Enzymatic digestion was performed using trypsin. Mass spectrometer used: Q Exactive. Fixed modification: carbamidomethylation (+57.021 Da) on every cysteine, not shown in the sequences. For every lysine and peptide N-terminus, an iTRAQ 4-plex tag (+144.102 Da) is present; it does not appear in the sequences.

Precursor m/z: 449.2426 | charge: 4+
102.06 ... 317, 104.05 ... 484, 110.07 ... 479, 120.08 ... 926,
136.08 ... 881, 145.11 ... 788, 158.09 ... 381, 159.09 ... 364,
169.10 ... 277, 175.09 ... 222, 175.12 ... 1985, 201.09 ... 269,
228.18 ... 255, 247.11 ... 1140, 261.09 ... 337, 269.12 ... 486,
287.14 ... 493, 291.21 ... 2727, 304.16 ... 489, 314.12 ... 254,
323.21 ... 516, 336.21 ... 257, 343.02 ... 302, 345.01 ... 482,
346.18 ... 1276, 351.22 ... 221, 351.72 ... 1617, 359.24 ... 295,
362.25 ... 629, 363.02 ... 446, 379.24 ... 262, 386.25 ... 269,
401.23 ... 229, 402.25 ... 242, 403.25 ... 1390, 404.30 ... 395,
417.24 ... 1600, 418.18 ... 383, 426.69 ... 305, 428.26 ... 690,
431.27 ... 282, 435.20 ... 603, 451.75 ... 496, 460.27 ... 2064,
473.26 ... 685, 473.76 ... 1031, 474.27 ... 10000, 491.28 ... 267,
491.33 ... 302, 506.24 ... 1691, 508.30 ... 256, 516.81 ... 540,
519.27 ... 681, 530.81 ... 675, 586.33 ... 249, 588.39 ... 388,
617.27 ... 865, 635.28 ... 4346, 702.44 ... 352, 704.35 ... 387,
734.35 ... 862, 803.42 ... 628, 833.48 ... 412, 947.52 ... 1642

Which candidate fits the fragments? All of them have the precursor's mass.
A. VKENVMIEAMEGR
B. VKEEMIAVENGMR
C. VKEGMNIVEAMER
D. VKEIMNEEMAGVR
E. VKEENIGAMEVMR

C, VKEGMNIVEAMER. The counts of b and y ions that match are 2 for A, 2 for B, 14 for C, 3 for D and 2 for E.

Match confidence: 0.99
Assigned peaks:
m/z 474.27: b6²⁺
m/z 635.28: y5
m/z 175.12: y1
m/z 506.24: y4
m/z 947.52: b6
m/z 351.72: b4²⁺
m/z 417.24: b5²⁺
m/z 617.27: y5-H2O
m/z 734.35: y6
m/z 145.11: intact tag
m/z 530.81: b7²⁺
m/z 435.20: y3
m/z 323.21: b3²⁺
m/z 287.14: y2-NH3
m/z 304.16: y2
m/z 104.05: immonium M
m/z 833.48: b5
m/z 418.18: y3-NH3
m/z 158.09: y1-NH3
m/z 702.44: b4
m/z 261.09: internal ME
m/z 102.06: immonium E
m/z 201.09: internal EA
m/z 402.25: internal KE